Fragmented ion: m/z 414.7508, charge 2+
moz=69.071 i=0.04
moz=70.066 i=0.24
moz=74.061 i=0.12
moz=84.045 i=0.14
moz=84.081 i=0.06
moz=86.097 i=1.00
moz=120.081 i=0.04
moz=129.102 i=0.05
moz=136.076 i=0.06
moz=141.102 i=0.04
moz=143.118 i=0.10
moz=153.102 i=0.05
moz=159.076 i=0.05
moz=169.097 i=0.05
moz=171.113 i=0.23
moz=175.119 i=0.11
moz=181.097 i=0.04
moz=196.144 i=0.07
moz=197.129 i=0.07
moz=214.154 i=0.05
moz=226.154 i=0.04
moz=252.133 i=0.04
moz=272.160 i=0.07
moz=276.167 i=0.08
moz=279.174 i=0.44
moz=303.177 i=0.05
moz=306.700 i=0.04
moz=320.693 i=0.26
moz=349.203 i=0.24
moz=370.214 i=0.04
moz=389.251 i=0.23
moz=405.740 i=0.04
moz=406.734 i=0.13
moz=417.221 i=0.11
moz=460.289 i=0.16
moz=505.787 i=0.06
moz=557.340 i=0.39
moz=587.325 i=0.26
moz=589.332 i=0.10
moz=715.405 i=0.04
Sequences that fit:
* LGTPAITR - weak, 50%
* IGTPAITR - weak, 50%
Mass alone cannot separate the I and L versions.
Neutral mass: 827.487 Da
Peak assignments (top candidate):
moz=69.071 i=0.04 ion=?
moz=70.066 i=0.24 ion=immonium P
moz=74.061 i=0.12 ion=immonium T
moz=84.045 i=0.14 ion=?
moz=84.081 i=0.06 ion=?
moz=86.097 i=1.00 ion=immonium L/I
moz=120.081 i=0.04 ion=?
moz=129.102 i=0.05 ion=?
moz=136.076 i=0.06 ion=?
moz=141.102 i=0.04 ion=int PA-CO
moz=143.118 i=0.10 ion=a2
moz=153.102 i=0.05 ion=b2-H2O
moz=159.076 i=0.05 ion=int GT
moz=169.097 i=0.05 ion=int PA
moz=171.113 i=0.23 ion=b2
moz=175.119 i=0.11 ion=y1
moz=181.097 i=0.04 ion=?
moz=196.144 i=0.07 ion=?
moz=197.129 i=0.07 ion=?
moz=214.154 i=0.05 ion=?
moz=226.154 i=0.04 ion=?
moz=252.133 i=0.04 ion=?
moz=272.160 i=0.07 ion=b3
moz=276.167 i=0.08 ion=y2
moz=279.174 i=0.44 ion=y5 2+
moz=303.177 i=0.05 ion=?
moz=306.700 i=0.04 ion=?
moz=320.693 i=0.26 ion=y6-H2O 2+
moz=349.203 i=0.24 ion=y7-H2O 2+
moz=370.214 i=0.04 ion=?
moz=389.251 i=0.23 ion=y3
moz=405.740 i=0.04 ion=?
moz=406.734 i=0.13 ion=?
moz=417.221 i=0.11 ion=?
moz=460.289 i=0.16 ion=y4
moz=505.787 i=0.06 ion=?
moz=557.340 i=0.39 ion=y5
moz=587.325 i=0.26 ion=?
moz=589.332 i=0.10 ion=?
moz=715.405 i=0.04 ion=y7

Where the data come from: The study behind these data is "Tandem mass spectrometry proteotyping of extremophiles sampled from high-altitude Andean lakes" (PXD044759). Experimental condition: organism: unclassified Chromatiaceae bacterium; strain: isolate SS13; material: cells. The peptides result from digestion with trypsin. The experiment used Q Exactive HF as its mass spectrometer.